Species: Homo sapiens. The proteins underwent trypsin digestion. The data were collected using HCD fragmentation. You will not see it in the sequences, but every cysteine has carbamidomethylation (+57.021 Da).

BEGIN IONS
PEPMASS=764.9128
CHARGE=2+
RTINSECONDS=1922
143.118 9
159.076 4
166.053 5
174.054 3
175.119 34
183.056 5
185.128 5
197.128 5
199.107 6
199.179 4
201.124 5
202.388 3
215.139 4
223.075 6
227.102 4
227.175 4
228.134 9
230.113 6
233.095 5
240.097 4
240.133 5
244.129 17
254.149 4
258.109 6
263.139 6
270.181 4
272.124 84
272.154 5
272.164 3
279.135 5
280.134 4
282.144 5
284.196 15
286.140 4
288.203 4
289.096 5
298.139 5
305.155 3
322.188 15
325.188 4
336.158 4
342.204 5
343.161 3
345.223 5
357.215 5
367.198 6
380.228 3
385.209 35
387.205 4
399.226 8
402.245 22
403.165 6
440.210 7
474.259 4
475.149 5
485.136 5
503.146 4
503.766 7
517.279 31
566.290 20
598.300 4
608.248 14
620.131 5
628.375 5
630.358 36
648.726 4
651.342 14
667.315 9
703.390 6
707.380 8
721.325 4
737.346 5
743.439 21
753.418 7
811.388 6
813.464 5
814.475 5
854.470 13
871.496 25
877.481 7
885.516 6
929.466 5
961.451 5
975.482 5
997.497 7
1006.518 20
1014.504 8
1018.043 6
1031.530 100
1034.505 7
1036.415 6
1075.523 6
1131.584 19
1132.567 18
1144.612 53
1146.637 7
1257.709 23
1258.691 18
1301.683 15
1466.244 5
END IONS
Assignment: DGVLLCQLLN(deam)NLR (98%)
PTMs: deamidation on N10 | Chemical formula: C65H113N19O21S | Calculated mass: 1527.8079 Da | Precursor error: +2.0 ppm | Share of listed intensity explained: 52% | Bonds covered: 10 of 12 | Protein: Guanine nucleotide exchange factor VAV3 (VAV3, Q9UKW4) | Precursor neutral mass: 1527.811 Da | Stretches of unproven order: D1-V3
Labelled peaks:
* 175.119 = y1
* 199.179 = internal LL-CO
* 227.175 = internal LL
* 228.134 = internal NL
* 244.129 = a3
* 270.181 = internal GVL
* 272.124 = b3
* 288.203 = y2
* 289.096 = internal CQ
* 342.204 = internal LLN(deam)
* 343.161 = internal LN(deam)N
* 357.215 = a4
* 367.198 = b4-H2O
* 385.209 = b4
* 387.205 = internal LLC
* 402.245 = y3
* 517.279 = y4
* 630.358 = y5
* 743.439 = y6
* 854.470 = y7-NH3
* 871.496 = y7
* 1014.504 = y8-NH3
* 1031.530 = y8
* 1144.612 = y9
* 1257.709 = y10